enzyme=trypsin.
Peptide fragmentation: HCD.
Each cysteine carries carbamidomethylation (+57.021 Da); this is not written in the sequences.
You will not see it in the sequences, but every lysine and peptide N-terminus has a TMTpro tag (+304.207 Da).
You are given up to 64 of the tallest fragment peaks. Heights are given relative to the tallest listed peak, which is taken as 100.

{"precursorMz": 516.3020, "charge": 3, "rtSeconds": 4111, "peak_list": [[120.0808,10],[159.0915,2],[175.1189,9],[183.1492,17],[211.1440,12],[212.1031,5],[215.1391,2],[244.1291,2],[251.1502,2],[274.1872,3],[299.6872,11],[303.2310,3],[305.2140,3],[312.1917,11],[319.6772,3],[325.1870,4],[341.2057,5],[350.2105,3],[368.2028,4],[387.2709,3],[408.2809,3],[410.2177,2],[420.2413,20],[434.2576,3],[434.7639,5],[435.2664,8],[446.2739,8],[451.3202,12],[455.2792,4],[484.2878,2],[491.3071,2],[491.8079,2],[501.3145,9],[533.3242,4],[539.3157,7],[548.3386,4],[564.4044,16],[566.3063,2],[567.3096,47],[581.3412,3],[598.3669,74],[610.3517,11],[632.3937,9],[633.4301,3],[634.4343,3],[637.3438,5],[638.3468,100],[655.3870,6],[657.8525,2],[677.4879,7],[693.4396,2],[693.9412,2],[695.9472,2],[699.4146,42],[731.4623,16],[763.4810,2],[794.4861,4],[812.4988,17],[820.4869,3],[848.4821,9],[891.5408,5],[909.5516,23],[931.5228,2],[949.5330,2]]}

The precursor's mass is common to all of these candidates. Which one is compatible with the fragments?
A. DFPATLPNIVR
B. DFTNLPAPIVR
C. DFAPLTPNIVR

DFAPLTPNIVR, choice C. Matching b and y ions: 10 for A, 5 for B and 16 for C.

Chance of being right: 0.99
Ions assigned: 120.0808 (immonium F), 175.1189 (y1), 183.1492 (PL-CO internal), 211.1440 (PL internal), 212.1031 (PN internal), 215.1391 (LT internal), 274.1872 (y2), 299.6872 (y5 2+), 305.2140 (intact tag), 312.1917 (PLT internal), 325.1870 (PNI internal), 341.2057 (y6-H2O 2+), 350.2105 (y6 2+), 387.2709 (y3), 420.2413 (b1), 446.2739 (y8-H2O 2+), 455.2792 (y8 2+), 484.2878 (y4-NH3), 501.3145 (y4), 539.3157 (a2), 567.3096 (b2), 581.3412 (y5-NH3), 598.3669 (y5), 610.3517 (a3), 638.3468 (b3), 699.4146 (y6), 794.4861 (y7-H2O), 812.4988 (y7), 820.4869 (a5), 848.4821 (b5), 891.5408 (y8-H2O), 909.5516 (y8), 931.5228 (b6-H2O), 949.5330 (b6)